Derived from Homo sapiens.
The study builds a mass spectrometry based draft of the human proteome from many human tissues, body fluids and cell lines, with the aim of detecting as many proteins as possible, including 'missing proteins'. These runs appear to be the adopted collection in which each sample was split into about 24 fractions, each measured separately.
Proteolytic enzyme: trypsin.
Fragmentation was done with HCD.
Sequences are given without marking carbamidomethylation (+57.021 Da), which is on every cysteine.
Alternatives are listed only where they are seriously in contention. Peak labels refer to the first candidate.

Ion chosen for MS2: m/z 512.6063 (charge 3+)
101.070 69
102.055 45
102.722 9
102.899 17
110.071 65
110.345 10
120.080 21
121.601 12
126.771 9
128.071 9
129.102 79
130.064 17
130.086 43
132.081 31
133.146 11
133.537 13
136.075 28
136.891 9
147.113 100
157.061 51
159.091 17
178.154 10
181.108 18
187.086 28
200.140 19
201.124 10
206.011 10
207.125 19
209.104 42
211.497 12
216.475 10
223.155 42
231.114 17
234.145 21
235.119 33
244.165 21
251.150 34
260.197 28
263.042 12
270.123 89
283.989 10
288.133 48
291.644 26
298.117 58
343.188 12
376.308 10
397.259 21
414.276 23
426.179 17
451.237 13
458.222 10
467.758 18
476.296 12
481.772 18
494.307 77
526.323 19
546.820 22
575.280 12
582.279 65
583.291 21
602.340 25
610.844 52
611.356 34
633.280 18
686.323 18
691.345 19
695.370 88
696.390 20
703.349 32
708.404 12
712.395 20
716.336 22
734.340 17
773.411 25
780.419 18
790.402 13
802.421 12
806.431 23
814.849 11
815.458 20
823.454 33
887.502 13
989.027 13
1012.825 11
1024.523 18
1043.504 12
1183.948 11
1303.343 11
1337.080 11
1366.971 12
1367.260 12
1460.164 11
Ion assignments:
- 147.11: y1 +K
- 260.20: y2 +L
- 397.26: y3 +H
- 494.31: y4 +P
- 695.37: y6 +SN
- 823.45: y7 +Q
- 546.82: y9²⁺ +RL
- 610.84: y10²⁺ +Q
- 129.10: y1-H2O
- 130.09: y1-NH3
- 476.30: y4-H2O
- 806.43: y7-NH3
- 602.34: y10-NH3²⁺
- 298.12: b2-H2O
- 426.18: b3-H2O
- 582.28: b4-H2O
- 291.64: b4-H2O²⁺
- 102.06: a1
- 288.13: a2
- 101.07: immonium Q
- 110.07: immonium H
- 159.09: immonium W
Peptide call: EWQRLQSNPHLK
Conf.: 0.99
Theoretical neutral mass: 1534.8005 Da
Matched intensity: 44%
From protein: Aminoacylase-1 (ACY1, Q03154)
Order not fixed by the main ion series: E1-W2, R4-L5, S7-N8